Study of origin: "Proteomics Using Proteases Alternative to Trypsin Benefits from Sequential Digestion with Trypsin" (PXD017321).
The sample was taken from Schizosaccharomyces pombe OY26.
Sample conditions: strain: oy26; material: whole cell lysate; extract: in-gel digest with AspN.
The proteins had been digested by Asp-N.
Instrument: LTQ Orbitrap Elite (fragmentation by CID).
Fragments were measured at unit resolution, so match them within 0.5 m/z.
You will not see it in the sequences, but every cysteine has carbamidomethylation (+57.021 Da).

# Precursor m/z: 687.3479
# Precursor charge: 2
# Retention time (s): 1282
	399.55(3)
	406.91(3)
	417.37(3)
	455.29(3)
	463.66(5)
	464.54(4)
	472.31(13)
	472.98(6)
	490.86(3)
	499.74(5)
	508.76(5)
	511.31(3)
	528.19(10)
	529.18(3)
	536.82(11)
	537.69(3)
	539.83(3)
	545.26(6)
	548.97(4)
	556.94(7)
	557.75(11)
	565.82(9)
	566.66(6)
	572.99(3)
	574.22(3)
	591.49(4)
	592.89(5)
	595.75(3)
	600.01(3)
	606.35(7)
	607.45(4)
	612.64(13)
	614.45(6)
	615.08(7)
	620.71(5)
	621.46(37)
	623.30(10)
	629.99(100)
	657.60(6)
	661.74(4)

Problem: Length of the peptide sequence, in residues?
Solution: 12 residues.

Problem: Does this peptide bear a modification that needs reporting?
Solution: Nope.

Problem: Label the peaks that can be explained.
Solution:
y3 +RNQ	417.37
y8(2+)	472.31
y9(2+) +E	536.82
y11(2+) +GE	629.99

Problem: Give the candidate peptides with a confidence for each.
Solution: DGEEGGKRKRNQ, almost certain

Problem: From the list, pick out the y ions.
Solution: y3, y8, y9 and y11.

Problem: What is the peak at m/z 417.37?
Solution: The signal at m/z 417.37 is annotated y3: the last 3 residues (RNQ), charge 1+.